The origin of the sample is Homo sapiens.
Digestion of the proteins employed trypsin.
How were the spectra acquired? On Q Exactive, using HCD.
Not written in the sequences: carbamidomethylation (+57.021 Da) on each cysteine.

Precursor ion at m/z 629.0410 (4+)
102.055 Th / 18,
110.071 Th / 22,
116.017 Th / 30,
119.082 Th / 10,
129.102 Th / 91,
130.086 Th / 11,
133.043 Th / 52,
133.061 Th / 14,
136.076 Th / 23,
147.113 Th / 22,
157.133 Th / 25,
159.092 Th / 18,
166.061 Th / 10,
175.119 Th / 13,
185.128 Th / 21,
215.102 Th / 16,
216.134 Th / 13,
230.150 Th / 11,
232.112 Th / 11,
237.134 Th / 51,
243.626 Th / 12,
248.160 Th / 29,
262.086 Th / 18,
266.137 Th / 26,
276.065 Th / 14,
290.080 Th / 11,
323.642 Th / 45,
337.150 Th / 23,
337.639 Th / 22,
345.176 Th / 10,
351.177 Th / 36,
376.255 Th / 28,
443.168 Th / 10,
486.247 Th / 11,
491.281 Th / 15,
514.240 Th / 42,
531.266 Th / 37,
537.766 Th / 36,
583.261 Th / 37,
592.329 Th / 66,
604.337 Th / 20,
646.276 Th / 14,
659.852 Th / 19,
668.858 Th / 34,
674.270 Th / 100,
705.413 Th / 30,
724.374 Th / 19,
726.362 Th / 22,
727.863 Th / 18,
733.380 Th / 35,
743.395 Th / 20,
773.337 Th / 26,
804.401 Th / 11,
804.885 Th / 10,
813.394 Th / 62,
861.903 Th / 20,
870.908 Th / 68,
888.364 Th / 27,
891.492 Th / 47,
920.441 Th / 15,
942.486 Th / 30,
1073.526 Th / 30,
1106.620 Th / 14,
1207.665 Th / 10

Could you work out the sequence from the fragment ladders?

The neutral mass of the precursor (m/z 629.0410, 4+) is 2512.135 Da.

Take water plus a proton (19.018) as the start and read the y series from the C-terminus:
y1 147.113: +128.095 = K
y2 248.160: +101.047 = T
y3 376.255: +128.095 = K
y4 491.281: +115.026 = D
y5 592.329: +101.048 = T
y6 705.413: +113.084 = L/I
y7 891.492: +186.079 = W
y9 1106.620: +215.128 = possibly K + S (order not shown)
y10 1207.665: +101.045 = T
Subtracting the last y ion from MH+: 1305.48 = an unread stretch

Take a proton (1.007) as the start and read the b series from the N-terminus:
b2 237.134: +236.127 = possibly H + V (order not shown)
b3 351.177: +114.043 = N
b4 514.240: +163.063 = Y
b5 674.270: +160.030 = C(+57.02)
b6 773.337: +99.067 = V
b7 888.364: +115.027 = D

From b 888.364, y 1207.665 and the neutral mass: 418.12 = an unread stretch

Putting the steps together: <gap 236.127>NYCVD<gap 418.12>T<gap 215.128>WLTDKTK. This is not a full sequence. Any L could be I.

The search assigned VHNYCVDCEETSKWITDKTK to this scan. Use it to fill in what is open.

236.127: VH, 236.127 by calculation
418.12: C[+57.0215]EE, 418.116 by calculation
215.128: SK, 215.127 by calculation
Calculated mass 2512.136 Da; observed 2512.135 Da.

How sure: 99%
Identified fragments: 102.06 E immonium, 110.07 H immonium, 129.10 y_1-H2O, 130.09 y_1-NH3, 133.04 C(cam) immonium, 136.08 Y immonium, 147.11 y_1, 159.09 W immonium, 215.10 int(VD), 216.13 int(SK), 230.15 y_2-H2O, 237.13 b_2, 248.16 y_2, 262.09 int(CE-CO), 276.07 int(DC), 290.08 int(CE), 337.64 b_5++, 345.18 int(TDK), 351.18 b_3, 376.26 y_3, 486.25 a_4, 491.28 y_4, 514.24 b_4, 592.33 y_5, 604.34 y_10++, 646.28 a_5, 659.85 y_11-H2O++, 668.86 y_11++, 674.27 b_5, 705.41 y_6, 724.37 y_12-H2O++, 733.38 y_12++, 773.34 b_6, 804.89 y_13-NH3++, 813.39 y_13++, 861.90 y_14-H2O++, 870.91 y_14++, 888.36 b_7, 891.49 y_7, 920.44 y_15++, 1106.62 y_9, 1207.67 y_10